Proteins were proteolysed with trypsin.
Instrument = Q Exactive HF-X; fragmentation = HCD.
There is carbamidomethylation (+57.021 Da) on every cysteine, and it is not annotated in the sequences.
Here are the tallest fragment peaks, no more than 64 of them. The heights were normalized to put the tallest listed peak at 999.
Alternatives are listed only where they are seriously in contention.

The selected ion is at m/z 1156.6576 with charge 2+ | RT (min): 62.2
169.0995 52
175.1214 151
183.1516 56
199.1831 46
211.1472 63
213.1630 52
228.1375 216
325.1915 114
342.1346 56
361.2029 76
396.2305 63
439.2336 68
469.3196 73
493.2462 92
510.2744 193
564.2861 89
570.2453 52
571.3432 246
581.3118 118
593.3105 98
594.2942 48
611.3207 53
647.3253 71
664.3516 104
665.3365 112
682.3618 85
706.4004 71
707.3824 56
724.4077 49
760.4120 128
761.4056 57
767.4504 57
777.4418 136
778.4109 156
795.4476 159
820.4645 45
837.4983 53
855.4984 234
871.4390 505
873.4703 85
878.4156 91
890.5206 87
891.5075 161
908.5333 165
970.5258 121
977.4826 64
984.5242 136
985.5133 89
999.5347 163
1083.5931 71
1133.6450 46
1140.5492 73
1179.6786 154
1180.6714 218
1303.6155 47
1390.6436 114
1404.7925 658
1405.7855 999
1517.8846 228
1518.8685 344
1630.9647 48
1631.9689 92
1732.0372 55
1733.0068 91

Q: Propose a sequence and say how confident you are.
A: APLNNATILPQPLNGNLPIWR, 0.90

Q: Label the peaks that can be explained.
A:
mz,ion
1405.79,y12 iso1
1404.79,y12
571.34,y4
855.50,y7
1517.88,y13
228.14,LN internal
510.27,b5
908.53,b9
891.51,b9-NH3
795.45,b8
1179.68,y10
175.12,y1
777.44,b8-H2O
581.31,b6
325.19,PLN internal
665.34,b7-NH3
664.35,b7-H2O
493.25,b5-NH3
1631.97,y14 iso1
564.29,b6-NH3
890.52,b9-H2O
682.36,b7
361.20,y2
439.23,PLNN internal
211.15,PL internal
396.23,b4
767.45,a8
183.15,PL-CO internal
611.32,PLNNAT internal
169.10,b2
1630.96,y14
1133.65,b11